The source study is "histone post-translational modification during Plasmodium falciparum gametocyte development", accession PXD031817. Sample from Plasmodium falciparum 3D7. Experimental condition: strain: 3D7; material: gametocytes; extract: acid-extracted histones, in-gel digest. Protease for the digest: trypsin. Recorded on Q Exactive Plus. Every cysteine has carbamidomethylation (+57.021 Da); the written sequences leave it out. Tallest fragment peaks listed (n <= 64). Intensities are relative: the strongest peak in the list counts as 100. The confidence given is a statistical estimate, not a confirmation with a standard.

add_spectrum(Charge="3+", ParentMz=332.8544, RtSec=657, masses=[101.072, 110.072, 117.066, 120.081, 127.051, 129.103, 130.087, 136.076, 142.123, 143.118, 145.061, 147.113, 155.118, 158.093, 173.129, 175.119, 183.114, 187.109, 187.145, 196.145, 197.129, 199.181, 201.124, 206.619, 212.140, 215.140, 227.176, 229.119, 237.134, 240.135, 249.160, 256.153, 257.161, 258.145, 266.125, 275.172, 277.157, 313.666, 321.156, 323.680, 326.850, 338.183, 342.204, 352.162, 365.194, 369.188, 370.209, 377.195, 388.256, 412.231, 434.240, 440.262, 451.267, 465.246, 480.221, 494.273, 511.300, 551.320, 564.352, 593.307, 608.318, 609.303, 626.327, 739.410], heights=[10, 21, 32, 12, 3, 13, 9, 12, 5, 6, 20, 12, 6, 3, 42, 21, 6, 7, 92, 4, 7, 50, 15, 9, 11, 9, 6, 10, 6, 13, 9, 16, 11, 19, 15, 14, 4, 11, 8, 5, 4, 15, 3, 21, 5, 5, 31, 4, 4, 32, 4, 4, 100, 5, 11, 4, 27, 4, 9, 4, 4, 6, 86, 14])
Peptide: GSLIDVHQK (prob. 0.99)
PTMs: none | Theoretical neutral mass: 995.5400 Da | Matched intensity: 47% | Backbone bonds with an ion: 7 of 8 | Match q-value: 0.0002 | Order taken from the database: G1-S2
Fragment ions: y1 147.11 | y2 275.17 | y3 412.23 | y3 2+ 206.62 | y4 511.30 | y4 2+ 256.15 | y5 626.33 | y5 2+ 313.67 | y6 739.41 | y6 2+ 370.21 | b2 145.06 | b3 258.15 | y1-H2O 129.10 | y1-NH3 130.09 | y2-H2O 257.16 | y4-NH3 494.27 | y5-H2O 608.32 | y5-NH3 609.30 | b2-H2O 127.05 | b3-H2O 240.14 | a2 117.07 | precursor-H2O 3+ 326.85 | int. LID 342.20 | int. DVH 352.16 | int. VHQ 365.19 | int. IDVH 465.25 | int. DVHQ 480.22 | imm. Q 101.07 | imm. H 110.07